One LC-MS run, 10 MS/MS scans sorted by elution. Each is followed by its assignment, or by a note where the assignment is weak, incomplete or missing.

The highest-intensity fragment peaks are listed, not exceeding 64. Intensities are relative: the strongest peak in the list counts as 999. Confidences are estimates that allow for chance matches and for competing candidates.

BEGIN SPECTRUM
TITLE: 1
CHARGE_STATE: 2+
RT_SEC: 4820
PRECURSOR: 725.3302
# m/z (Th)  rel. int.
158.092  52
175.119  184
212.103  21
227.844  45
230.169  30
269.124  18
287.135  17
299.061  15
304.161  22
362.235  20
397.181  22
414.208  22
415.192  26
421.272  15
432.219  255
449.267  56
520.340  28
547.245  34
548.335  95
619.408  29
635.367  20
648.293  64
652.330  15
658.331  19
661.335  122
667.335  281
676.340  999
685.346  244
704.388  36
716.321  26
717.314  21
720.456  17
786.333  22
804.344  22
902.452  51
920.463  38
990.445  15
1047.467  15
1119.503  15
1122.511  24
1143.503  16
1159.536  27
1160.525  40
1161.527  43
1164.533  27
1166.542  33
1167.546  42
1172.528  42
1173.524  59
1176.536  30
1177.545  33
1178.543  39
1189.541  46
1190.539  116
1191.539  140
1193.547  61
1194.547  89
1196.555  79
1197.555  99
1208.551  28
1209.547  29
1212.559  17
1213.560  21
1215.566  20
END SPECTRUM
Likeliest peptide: (tmtpro)-GSVSS(ph)TDQER (98%)
Cleavages seen: 9 of 9
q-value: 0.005
Assigned peaks: 158.092: y1-NH3; 175.119: y1; 287.135: y2-NH3; 304.161: y2; 362.235: b1; 414.208: y3-H2O; 415.192: y3-NH3; 421.272: a2; 432.219: y3; 449.267: b2; 520.340: a3; 547.245: y4; 548.335: b3; 635.367: b4; 648.293: y5; 676.340: prec-H3PO4++; 704.388: b5-H3PO4; 716.321: prec-H2O++; 717.314: y6-H3PO4; 804.344: y7-H3PO4; 920.463: b7-H3PO4; 990.445: y9-H3PO4

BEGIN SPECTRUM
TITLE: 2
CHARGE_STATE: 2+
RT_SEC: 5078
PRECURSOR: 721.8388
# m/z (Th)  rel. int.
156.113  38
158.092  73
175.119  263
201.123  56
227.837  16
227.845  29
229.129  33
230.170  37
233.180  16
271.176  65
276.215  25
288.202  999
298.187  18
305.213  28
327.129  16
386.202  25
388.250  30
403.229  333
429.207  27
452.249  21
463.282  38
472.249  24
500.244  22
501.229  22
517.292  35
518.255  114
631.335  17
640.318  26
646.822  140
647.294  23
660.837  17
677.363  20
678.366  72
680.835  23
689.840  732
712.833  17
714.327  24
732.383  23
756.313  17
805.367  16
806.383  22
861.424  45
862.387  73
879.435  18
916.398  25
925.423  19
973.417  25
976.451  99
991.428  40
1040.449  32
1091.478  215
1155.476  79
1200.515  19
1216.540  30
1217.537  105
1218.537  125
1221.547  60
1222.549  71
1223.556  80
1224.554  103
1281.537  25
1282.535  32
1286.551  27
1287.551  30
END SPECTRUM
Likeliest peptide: (tmtpro)-M(ox)EGGTEN(deam)DLR (99%)
Cleavages seen: 8 of 9
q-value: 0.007
Assigned peaks: 158.092: y1-NH3; 175.119: y1; 271.176: y2-NH3; 288.202: y2; 305.213: tag ion; 386.202: y3-NH3; 403.229: y3; 452.249: b1; 500.244: y4-H2O; 501.229: y4-NH3; 517.292: b2-CH4SO; 518.255: y4; 631.335: b4-CH4SO; 647.294: y5; 689.840: prec-CH4SO++; 712.833: prec-H2O++; 732.383: b5-CH4SO; 805.367: y7; 861.424: b6-CH4SO; 862.387: y8; 925.423: b6; 973.417: y9-H2O; 976.451: b7-CH4SO; 991.428: y9; 1040.449: b7; 1091.478: b8-CH4SO; 1155.476: b8

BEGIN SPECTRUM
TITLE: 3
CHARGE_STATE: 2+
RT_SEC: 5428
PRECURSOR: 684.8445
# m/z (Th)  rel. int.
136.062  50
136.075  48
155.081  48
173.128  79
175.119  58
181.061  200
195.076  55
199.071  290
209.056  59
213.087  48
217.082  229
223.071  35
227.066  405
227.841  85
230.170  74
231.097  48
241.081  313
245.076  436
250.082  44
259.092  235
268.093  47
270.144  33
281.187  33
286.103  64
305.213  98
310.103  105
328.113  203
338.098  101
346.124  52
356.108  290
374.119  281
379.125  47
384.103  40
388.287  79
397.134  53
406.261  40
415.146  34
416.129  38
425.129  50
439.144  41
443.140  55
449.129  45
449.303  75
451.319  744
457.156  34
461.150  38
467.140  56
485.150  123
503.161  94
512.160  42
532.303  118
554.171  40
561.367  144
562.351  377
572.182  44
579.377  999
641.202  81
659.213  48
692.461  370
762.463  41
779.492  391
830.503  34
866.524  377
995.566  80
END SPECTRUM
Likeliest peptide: EDEESSIQK(tmtpro) (99%)
Cleavages seen: 7 of 8
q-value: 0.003
Assigned peaks: 217.082: a2; 227.066: b2-H2O; 231.097: internal EE-CO; 241.081: internal EE-H2O; 245.076: b2; 259.092: internal EE; 305.213: tag ion; 346.124: a3; 356.108: b3-H2O; 374.119: b3; 451.319: y1; 461.150: internal DEES; 485.150: b4-H2O; 503.161: b4; 561.367: y2-H2O; 562.351: y2-NH3; 572.182: b5-H2O; 579.377: y2; 659.213: b6-H2O; 692.461: y3; 762.463: y4-NH3; 779.492: y4; 866.524: y5; 995.566: y6

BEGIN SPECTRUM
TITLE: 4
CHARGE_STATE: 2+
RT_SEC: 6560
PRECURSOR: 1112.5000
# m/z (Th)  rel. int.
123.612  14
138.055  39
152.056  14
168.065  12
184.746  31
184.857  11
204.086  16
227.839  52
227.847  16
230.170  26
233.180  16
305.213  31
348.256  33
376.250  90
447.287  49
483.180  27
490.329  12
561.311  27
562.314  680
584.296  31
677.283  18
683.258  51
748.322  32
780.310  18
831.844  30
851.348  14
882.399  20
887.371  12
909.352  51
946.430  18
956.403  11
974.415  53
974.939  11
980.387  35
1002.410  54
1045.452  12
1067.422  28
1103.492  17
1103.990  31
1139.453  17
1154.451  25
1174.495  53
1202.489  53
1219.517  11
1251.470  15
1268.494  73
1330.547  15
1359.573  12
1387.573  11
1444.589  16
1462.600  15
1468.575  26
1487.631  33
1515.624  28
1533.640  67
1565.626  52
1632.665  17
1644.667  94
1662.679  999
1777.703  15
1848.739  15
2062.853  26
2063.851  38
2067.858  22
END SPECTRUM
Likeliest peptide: (tmtpro)-AADPPAENSSAPEAEQGGAE with a sodium ion in place of a proton (+21.982 Da); the site is not settled (90%)
Assigned peaks: 305.213: tag ion; 348.256: a1; 376.250: b1; 447.287: b2; 562.314: b3; 683.258: y7; 909.352: y9; 980.387: y10; 1067.422: y11; 1103.492: prec-H2O++; 1103.990: prec-NH3++; 1154.451: y12; 1251.470: y13-NH3; 1268.494: y13; 1468.575: y15; 1565.626: y16; 1644.667: y17-H2O; 1662.679: y17; 1777.703: y18; 1848.739: y19

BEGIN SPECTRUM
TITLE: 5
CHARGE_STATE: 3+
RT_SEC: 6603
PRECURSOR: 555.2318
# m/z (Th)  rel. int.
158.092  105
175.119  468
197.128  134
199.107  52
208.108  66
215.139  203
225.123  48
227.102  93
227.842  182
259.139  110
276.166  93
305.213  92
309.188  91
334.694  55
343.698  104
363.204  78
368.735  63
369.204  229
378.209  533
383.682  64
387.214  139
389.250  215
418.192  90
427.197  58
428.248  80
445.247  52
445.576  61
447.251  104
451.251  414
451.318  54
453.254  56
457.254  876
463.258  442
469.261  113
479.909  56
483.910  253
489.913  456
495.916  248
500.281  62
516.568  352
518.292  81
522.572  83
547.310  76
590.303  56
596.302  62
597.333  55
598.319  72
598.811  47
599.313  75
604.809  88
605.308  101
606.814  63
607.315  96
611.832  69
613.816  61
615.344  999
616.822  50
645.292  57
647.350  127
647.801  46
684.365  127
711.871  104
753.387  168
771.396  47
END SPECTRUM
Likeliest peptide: (tmtpro)-S(ph)S(ph)RSS(ph)PELTR (45%); else (tmtpro)-S(ph)SRS(ph)S(ph)PELTR (30%); else (tmtpro)-SS(ph)RS(ph)S(ph)PELTR (20%)
The fragments leave the site open.
Assigned peaks for the first candidate: 158.092: y1-NH3; 175.119: y1; 259.139: y2-NH3; 276.166: y2; 305.213: tag ion; 389.250: y3; 500.281: y4-H2O; 518.292: y4; 522.572: prec-H3PO4+++; 597.333: y5-H2O; 598.319: y5-NH3; 615.344: y5; 684.365: y6-H3PO4; 771.396: y7-H3PO4

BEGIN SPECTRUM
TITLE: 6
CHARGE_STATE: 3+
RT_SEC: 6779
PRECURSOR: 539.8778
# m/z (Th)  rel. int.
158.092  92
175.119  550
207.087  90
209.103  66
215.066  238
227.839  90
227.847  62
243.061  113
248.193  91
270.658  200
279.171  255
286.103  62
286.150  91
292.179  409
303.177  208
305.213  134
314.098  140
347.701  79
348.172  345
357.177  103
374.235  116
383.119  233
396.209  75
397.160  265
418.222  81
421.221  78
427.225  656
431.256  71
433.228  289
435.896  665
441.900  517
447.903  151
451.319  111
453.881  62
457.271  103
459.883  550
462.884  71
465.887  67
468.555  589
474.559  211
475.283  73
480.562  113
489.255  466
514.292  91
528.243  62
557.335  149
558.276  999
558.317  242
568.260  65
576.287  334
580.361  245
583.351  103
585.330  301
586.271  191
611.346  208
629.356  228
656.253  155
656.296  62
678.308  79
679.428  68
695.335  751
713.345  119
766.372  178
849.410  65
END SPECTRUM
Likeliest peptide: (tmtpro)-S(ph)TT(ph)AHS(ph)WQR (75%); else (tmtpro)-ST(ph)T(ph)AHS(ph)WQR (20%)
The fragments leave the site open.
Assigned peaks for the first candidate: 158.092: y1-NH3; 175.119: y1; 286.150: y2-NH3; 303.177: y2; 305.213: tag ion; 348.172: y5-H3PO4++; 397.160: y5++; 475.283: b2-H3PO4; 489.255: y3; 558.276: y4-H3PO4; 656.253: y4; 656.296: b3-H3PO4; 695.335: y5-H3PO4; 766.372: y6-H3PO4

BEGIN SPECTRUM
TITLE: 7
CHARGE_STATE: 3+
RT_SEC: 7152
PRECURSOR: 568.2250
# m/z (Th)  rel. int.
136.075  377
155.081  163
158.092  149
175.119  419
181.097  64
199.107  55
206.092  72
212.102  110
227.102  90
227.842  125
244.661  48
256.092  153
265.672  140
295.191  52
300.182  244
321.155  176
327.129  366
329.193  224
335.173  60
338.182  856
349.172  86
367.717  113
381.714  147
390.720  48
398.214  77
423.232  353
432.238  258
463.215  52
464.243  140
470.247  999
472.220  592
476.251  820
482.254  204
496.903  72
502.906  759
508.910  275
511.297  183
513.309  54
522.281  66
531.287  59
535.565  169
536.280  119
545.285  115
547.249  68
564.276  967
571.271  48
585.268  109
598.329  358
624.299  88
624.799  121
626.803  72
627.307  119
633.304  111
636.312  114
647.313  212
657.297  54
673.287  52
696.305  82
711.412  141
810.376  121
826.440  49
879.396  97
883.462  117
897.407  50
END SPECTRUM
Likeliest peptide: (tmtpro)-S(ph)RS(ph)YT(ph)PEYR (95%)
Cleavages seen: 4 of 8
Assigned peaks: 136.075: Y immonium; 158.092: y1-NH3; 175.119: y1; 265.672: b2-H3PO4++; 321.155: y2-NH3; 338.182: y2; 349.172: b3-H3PO4++; 472.220: b1; 535.565: prec-H3PO4+++; 547.249: y4-NH3; 564.276: y4; 647.313: y5-H3PO4; 810.376: y6-H3PO4

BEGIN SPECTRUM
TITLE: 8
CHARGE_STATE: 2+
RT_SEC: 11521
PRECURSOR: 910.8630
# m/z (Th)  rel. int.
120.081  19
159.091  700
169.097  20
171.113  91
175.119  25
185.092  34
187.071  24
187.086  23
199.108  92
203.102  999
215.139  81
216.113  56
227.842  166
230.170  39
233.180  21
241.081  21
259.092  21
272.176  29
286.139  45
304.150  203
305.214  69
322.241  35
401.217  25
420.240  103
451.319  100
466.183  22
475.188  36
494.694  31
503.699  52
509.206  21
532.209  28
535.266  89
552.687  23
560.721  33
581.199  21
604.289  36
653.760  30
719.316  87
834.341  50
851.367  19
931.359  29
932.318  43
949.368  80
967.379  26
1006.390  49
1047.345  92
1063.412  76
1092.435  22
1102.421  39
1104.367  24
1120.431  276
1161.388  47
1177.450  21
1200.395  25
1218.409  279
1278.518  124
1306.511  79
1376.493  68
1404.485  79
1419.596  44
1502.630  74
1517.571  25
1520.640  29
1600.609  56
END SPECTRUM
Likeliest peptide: (tmtpro)-DDS(ph)DDDGGGWITPS (99%)
Cleavages seen: 10 of 13
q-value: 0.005
Assigned peaks: 159.091: W immonium; 171.113: internal TP-CO; 185.092: y2-H2O; 199.108: internal TP; 203.102: y2; 215.139: internal IT; 286.139: y3-H2O; 304.150: y3; 305.214: tag ion; 401.217: internal WIT; 420.240: b1; 535.266: b2; 604.289: b3-H3PO4; 719.316: b4-H3PO4; 834.341: b5-H3PO4; 932.318: b5; 949.368: b6-H3PO4; 1006.390: b7-H3PO4; 1047.345: b6; 1063.412: b8-H3PO4; 1104.367: b7; 1120.431: b9-H3PO4; 1161.388: b8; 1200.395: b9-H2O; 1218.409: b9; 1306.511: b10-H3PO4; 1376.493: a10; 1404.485: b10; 1419.596: b11-H3PO4; 1517.571: b11; 1520.640: b12-H3PO4; 1600.609: b12-H2O

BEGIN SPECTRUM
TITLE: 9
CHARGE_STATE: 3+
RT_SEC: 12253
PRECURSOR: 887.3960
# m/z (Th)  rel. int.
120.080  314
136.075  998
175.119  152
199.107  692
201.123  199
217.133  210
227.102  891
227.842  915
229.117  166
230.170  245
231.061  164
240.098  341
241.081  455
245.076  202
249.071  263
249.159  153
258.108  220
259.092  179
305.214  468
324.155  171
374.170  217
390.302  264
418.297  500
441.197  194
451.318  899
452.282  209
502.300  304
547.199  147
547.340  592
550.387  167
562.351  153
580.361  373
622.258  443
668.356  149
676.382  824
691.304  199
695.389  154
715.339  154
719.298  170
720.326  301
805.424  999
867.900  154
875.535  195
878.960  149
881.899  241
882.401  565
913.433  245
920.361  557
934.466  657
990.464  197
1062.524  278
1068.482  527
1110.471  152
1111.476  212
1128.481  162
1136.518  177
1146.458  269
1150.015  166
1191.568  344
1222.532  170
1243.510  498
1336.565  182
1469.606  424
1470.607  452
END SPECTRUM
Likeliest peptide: no reliable match

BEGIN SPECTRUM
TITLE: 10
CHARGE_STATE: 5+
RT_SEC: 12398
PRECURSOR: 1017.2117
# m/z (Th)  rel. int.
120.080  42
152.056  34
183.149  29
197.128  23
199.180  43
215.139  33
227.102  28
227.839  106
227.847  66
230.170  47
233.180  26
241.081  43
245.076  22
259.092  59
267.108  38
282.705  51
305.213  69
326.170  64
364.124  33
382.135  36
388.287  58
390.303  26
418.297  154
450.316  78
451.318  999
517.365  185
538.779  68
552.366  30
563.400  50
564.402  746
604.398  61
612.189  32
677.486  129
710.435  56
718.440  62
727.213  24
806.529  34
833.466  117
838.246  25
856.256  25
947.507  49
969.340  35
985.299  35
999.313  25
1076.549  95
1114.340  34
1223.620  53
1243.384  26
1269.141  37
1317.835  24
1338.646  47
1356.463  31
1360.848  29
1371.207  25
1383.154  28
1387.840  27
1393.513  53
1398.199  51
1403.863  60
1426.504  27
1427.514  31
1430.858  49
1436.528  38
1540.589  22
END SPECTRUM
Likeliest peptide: (tmtpro)-LVSNDNEFDS(ph)DEDEHS(ph)DS(ph)GNDLALEDHEDDDEEELLK(tmtpro) (45%)
Assigned peaks: 120.080: F immonium; 241.081: internal EE-H2O; 245.076: internal DE; 259.092: internal EE; 267.108: internal EH; 282.705: y2++; 305.213: tag ion; 364.124: internal DEH-H2O; 382.135: internal DEH; 390.303: a1; 418.297: b1; 451.318: y1; 517.365: b2; 564.402: y2; 604.398: b3; 677.486: y3; 718.440: b4; 806.529: y4; 833.466: b5; 947.507: b6; 1076.549: b7; 1223.620: b8; 1338.646: b9; 1383.154: b32+++

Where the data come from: Sample organism: Homo sapiens. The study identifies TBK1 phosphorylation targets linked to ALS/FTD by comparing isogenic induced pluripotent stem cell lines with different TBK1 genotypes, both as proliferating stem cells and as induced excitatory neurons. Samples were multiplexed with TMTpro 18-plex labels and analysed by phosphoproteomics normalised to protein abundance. Cell pellets lysed in guanidine HCl, reduced, alkylated, LysC/trypsin digested, TMTpro 18-plex labelled and pooled; TiO2 phosphopeptide enrichment with flow-through kept; high-pH reversed-phase fractionation; Orbitrap LC-MS/MS with HCD MS2. The sample: method: TMTpro 18-plex, Orbitrap HCD MS2. enzyme=trypsin. Peptides were fragmented with HCD.